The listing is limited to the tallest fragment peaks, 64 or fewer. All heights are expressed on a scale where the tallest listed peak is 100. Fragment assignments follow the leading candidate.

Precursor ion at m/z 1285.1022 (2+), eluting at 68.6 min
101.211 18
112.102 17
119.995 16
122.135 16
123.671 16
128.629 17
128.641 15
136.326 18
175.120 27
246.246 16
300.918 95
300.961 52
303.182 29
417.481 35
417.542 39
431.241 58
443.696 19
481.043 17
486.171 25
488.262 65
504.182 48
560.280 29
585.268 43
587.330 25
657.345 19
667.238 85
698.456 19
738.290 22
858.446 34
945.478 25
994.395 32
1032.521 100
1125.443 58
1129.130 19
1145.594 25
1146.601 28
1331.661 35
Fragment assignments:
1032.521  y10
667.238  b5
1125.443  b9
431.241  y4
504.182  b4
1331.661  y13
858.446  y8
994.395  b8
303.182  y2
560.280  y5
1146.601  y11 iso1
175.120  y1
1145.594  y11
945.478  y9
486.171  b4-H2O
738.290  b6
Possible peptides:
  (+27.99)-METNYAQQMLDALSSGQLEGAQR, high, 85%
Elemental formula: C105H169N31O40S2 | Monoisotopic mass: 2568.1585 Da | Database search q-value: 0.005 | Measured neutral mass: 2568.190 Da | Residues the ladder does not order: M1-N4, D11-A12, G16-L18, G20-A21

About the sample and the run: The sample: material: bacterial cells; medium: meat simulation medium; time: exponential growth phase. Cleaved with trypsin. The instrument in this experiment was Q Exactive HF-X; ions were fragmented by HCD.